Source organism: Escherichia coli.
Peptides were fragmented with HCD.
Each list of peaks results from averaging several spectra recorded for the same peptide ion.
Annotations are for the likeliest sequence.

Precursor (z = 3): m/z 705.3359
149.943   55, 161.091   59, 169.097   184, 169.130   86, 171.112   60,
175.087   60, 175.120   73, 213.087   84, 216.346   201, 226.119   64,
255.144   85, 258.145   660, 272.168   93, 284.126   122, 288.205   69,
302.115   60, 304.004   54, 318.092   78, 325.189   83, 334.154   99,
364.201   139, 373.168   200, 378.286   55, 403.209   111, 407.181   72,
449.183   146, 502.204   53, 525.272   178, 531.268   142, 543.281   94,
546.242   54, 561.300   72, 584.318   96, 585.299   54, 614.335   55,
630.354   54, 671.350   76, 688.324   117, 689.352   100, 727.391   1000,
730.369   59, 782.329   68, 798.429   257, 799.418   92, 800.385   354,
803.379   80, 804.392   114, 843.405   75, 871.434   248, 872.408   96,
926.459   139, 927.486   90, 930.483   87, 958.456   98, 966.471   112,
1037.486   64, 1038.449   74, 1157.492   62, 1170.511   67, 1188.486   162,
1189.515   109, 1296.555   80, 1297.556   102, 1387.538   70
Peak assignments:
y1 +R	175.12
y2 +P	272.17
y3 +M	403.21
y4 +Q	531.27
y5 +V	630.35
y6 +P	727.39
y6^2+	364.20
y7 +A	798.43
y8 +Q	926.46
b5	584.32
b6 +S	671.35
b7 +E	800.39
b8 +A	871.43
b9 +S	958.46
b11 +N[Deamidated]D	1188.49
y2-NH3	255.14
y12-NH3	1297.56
b11-H2O	1170.51
internal-AP	169.10
internal-SN[Deamidated]D	318.09
internal-PVQ	325.19
Peptide call: NRLAESEASN[Deamidated]DQAPVQMPR
Reliability: high, 99%
Theoretical neutral mass: 2112.9858 Da
Share of listed intensity explained: 46%
Bond coverage: 13 of 18
From protein: Z-ring associated protein G (zapG, P0ADW3)
Species: Escherichia coli